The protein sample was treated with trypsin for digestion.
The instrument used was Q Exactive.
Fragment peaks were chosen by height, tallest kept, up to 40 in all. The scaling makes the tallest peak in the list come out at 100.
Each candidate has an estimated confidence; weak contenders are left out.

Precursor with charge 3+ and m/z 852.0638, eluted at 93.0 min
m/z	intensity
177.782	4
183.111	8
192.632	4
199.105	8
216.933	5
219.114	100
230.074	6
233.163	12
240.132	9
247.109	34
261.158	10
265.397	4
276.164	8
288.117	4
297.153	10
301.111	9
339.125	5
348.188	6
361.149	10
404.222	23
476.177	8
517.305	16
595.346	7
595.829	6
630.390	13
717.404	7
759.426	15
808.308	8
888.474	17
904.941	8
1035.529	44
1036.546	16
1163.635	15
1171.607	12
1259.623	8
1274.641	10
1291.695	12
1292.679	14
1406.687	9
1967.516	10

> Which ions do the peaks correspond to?
219.114: a2
1035.529: y8
247.109: b2
404.222: y3
888.474: y7
517.305: y4
759.426: y6
1163.635: y9
630.390: y5
1291.695: y10
361.149: b3
297.153: b3-CH4SO
301.111: internal NDA
276.164: y2
183.111: b2-CH4SO
476.177: b4
230.074: internal ND
288.117: internal SEA

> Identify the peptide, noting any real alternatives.
#1 M[Oxidation]VNDAEANSEADQKFEELIQTR, 0.99